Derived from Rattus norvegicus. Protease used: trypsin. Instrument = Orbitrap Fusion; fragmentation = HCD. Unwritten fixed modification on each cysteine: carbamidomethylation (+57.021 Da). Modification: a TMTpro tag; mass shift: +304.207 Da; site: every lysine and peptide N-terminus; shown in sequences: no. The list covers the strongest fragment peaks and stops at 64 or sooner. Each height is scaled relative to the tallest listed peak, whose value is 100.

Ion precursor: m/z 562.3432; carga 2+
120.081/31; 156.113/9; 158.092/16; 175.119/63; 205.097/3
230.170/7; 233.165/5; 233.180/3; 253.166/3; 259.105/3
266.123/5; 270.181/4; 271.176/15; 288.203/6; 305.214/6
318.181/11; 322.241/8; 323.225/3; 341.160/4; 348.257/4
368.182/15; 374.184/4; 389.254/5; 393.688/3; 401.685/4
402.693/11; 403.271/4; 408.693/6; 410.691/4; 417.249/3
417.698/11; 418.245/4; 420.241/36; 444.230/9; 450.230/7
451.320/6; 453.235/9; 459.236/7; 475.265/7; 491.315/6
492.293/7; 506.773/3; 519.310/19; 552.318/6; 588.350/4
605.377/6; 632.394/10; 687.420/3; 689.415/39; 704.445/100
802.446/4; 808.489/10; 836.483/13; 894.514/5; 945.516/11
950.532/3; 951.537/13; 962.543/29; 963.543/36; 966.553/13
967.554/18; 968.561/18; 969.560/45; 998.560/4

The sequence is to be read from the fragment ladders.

For precursor m/z 562.3432 and charge 2+: neutral mass 1122.672 Da.

y ladder as read from the C-terminus, with water plus a proton (19.018) as the base:
y1 175.119: +156.101 = R
y2 288.203: +113.084 = L/I
y4 492.293: +204.090 = a gap (could be F + G, in either order)
y5 605.377: +113.084 = L/I
y6 704.445: +99.068 = V
Delta (MH+ - last y): 419.23 = D with the terminal +304.21

b-ion ladder, read starting at the N-terminus, from a single proton (1.007):
b1 420.241: +419.234 = D with the terminal +304.21
b2 519.310: +99.069 = V
b3 632.394: +113.084 = L/I
b4 689.415: +57.021 = G
b5 836.483: +147.068 = F
Spacing between the final b ion and MH+ minus water: 269.19 = a gap (could be L/I + R, in either order)

For the matched peptide, DVLGFLR, the calculated mass is 1122.672 Da. Note that the steps do not separate L from I.

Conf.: confident
Assigned peaks: 175.12 y1, 288.20 y2, 492.29 y4, 605.38 y5, 704.45 y6, 420.24 b1, 519.31 b2, 632.39 b3, 689.42 b4, 836.48 b5, 158.09 y1-17, 271.18 y2-17, 418.25 y3-17, 475.27 y4-17, 588.35 y5-17, 687.42 y6-17, 491.32 a2, 808.49 a5, 205.10 int(GF), 270.18 int(VLG), 318.18 int(LGF), 417.25 int(VLGF), 120.08 immonium F, 305.21 tag ion